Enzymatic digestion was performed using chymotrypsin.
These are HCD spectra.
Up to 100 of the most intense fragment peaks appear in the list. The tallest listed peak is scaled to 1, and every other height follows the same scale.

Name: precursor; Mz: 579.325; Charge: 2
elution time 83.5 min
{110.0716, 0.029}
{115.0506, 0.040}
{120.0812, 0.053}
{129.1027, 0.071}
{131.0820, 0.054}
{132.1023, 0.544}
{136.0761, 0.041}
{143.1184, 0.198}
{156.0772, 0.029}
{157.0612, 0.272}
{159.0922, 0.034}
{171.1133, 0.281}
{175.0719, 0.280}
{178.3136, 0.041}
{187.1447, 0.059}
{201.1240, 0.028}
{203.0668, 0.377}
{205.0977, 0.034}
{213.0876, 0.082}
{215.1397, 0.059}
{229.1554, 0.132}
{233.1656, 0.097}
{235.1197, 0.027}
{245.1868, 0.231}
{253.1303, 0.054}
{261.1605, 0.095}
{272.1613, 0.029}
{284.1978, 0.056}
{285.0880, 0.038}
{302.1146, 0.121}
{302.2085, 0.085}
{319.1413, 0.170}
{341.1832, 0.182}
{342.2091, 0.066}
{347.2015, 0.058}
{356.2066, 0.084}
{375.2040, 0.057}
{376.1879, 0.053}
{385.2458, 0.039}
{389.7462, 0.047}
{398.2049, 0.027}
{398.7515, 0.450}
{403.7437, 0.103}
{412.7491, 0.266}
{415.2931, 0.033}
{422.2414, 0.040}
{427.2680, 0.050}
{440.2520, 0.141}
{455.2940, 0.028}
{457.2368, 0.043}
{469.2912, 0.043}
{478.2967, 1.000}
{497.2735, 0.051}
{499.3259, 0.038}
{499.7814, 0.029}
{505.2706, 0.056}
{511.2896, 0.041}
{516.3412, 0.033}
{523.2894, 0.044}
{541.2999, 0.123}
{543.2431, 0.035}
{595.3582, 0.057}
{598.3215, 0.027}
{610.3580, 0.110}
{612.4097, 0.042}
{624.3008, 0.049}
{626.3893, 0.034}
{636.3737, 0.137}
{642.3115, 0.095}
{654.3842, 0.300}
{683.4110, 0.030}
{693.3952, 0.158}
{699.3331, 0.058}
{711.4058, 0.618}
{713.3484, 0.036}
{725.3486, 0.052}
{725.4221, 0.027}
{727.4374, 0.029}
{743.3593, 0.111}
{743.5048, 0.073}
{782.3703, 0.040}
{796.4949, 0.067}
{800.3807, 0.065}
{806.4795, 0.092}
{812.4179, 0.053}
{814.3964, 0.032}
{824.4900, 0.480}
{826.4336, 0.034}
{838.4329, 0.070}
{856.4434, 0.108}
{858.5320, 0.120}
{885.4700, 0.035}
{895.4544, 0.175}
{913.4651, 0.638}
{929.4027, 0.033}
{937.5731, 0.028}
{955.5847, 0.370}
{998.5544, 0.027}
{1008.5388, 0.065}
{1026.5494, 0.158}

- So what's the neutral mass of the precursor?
  Applying (m/z − 1.00728) × 2 yields 1156.635 Da.

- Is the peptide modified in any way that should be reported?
  No, there is none to report.

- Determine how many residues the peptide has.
  Peptide length = 11 residues.

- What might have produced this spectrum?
  1. SDPDKVTIGLL - confident

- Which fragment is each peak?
  132.1023: y1 | 143.1184: IG-CO internal | 171.1133: IG internal | 175.0719: a2 | 187.1447: TI-CO internal | 201.1240: VT internal | 203.0668: b2 | 213.0876: DP internal | 215.1397: TI internal | 245.1868: y2 | 272.1613: TIG internal | 284.1978: y3-H2O | 302.2085: y3 | 341.1832: PDK internal | 385.2458: TIGL internal | 415.2931: y4 | 440.2520: PDKV internal | 457.2368: b9^2 | 469.2912: y9-H2O^2 | 478.2967: y9^2 | 505.2706: b10-NH3^2 | 516.3412: y5 | 541.2999: PDKVT internal | 543.2431: b5 | 624.3008: b6-H2O | 642.3115: b6 | 654.3842: PDKVTI internal | 725.3486: b7-H2O | 743.3593: b7 | 743.5048: y7 | 838.4329: b8-H2O | 856.4434: b8 | 858.5320: y8 | 885.4700: a9 | 895.4544: b9-H2O | 913.4651: b9 | 937.5731: y9-H2O | 955.5847: y9 | 998.5544: a10 | 1008.5388: b10-H2O | 1026.5494: b10

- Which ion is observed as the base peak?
  mz=478.2967; ion=y9^2; description=the last 9 residues (PDKVTIGLL), charge 2+

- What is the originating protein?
  Inter-alpha-trypsin inhibitor heavy chain H4 (ITIH4, Q14624), residues 838 to 848.

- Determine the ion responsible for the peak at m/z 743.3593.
  You are looking at b7 at m/z 743.3593, which corresponds to the first 7 residues (SDPDKVT), charge 1+.

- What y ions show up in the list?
  y1, y2, y3, y4, y5, y7, y8 and y9.